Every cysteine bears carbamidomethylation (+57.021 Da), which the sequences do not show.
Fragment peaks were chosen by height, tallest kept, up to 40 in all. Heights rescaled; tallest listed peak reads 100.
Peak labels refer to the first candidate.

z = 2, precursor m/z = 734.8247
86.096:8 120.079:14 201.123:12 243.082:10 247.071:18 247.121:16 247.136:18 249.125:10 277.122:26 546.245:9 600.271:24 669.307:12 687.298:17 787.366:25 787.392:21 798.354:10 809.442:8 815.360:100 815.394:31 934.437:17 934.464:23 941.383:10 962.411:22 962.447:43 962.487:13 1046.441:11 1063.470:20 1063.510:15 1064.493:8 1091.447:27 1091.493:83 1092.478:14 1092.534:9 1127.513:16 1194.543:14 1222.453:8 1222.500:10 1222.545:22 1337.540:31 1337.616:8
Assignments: b6 at 600.271, b7 +S at 687.298, b8 +Q at 815.360, b9 +F at 962.447, b10 +E at 1091.493, b10²⁺ at 546.245, b11 +M at 1222.500, b12 +D at 1337.540, b7-H2O at 669.307, a8 at 787.366, a9 at 934.437, a10 at 1063.470, imm L/I at 86.096, imm F at 120.079
Best candidate: RAGGEESQFEMDI
P(correct): 0.99
PTMs: none; Formula: C60H93N17O24S; Monoisotopic mass: 1467.6300 Da; Mass error: +3.3 ppm; Intensity explained: 51%; Bonds covered: 7 of 12; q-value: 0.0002; From protein: Eukaryotic translation initiation factor 4E-binding protein 1 (EIF4EBP1, Q13541); Position in protein: 106-118; Precursor neutral mass: 1467.635 Da; Residues the ladder does not order: R1-E6

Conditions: The sample was taken from Homo sapiens. Recorded for this sample: material: induced pluripotent stem cells; strain: 32R1-P32. Enzyme used for proteolysis: trypsin. Instrument used: TripleTOF 5600.